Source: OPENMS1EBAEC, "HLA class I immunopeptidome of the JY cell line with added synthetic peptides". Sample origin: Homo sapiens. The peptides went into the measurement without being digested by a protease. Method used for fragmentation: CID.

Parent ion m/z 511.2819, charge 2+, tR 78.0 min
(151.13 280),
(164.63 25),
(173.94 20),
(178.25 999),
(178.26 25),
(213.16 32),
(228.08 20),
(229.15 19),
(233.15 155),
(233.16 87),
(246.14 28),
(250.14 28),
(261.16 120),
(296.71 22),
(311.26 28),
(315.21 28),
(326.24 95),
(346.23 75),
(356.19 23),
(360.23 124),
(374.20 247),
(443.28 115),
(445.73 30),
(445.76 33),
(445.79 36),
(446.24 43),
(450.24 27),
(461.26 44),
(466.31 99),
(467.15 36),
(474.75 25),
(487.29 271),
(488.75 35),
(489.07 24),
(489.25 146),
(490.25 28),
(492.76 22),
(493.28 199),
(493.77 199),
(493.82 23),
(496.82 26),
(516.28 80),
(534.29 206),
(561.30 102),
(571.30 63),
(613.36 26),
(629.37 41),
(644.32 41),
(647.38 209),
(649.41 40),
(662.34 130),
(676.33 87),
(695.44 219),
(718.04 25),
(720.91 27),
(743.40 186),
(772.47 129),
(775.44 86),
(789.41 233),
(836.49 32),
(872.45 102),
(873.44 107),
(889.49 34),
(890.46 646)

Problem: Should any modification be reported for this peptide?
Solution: No modifications to list.

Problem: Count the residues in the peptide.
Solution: Peptide length = 9 residues.

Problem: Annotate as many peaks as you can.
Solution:
890.46,b8
789.41,b7
743.40,y7-H2O
233.15,y2
662.34,y6
360.23,b3
261.16,b2
873.44,b8-NH3
872.45,b8-H2O
561.30,b5
233.16,a2
676.33,b6
346.23,y3
461.26,y4
644.32,y6-H2O

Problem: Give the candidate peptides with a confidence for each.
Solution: FLVNSDLTL
Certainty: 99%
Probable second peptide in the scan: FLSSVIQNL, charge 2, m/z 510.79; its peaks: y2 246.14, y3 374.20, y4 487.29, b5 534.29, b6 647.38, b7 775.44